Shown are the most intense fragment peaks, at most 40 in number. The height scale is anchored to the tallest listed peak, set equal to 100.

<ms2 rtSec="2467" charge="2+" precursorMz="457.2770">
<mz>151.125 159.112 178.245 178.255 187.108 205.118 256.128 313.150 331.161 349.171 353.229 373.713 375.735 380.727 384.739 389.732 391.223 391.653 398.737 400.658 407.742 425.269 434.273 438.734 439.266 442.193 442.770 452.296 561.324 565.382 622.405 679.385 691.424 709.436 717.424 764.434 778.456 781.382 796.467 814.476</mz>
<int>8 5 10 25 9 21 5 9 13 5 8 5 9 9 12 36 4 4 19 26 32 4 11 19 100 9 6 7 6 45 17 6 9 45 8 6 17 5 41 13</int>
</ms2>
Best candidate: VPRVLGSSV
Estimated probability: 99%
Formula: C40H72N12O12
Precursor mass error: +0.2 ppm
Matched intensity: 54%
Species: Homo sapiens
Neutral mass: 912.539 Da
Order not fixed by the main ion series: none
Fragment matches: 205.118 = y(2), 349.171 = y(4), 561.324 = y(6), 717.424 = y(7), 814.476 = y(8), 407.742 = y(8)^2, 353.229 = b(3), 452.296 = b(4), 565.382 = b(5), 622.405 = b(6), 709.436 = b(7), 796.467 = b(8), 398.737 = b(8)^2, 187.108 = y(2)-H2O, 331.161 = y(4)-H2O, 691.424 = b(7)-H2O, 778.456 = b(8)-H2O, 389.732 = b(8)-H2O^2

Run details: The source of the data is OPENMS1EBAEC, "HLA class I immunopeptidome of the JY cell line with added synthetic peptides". The biological source of the sample is Homo sapiens. Sample conditions: strain: JY cell line. No digest: the peptides were measured without adding a protease. The peptide ions were fragmented by CID.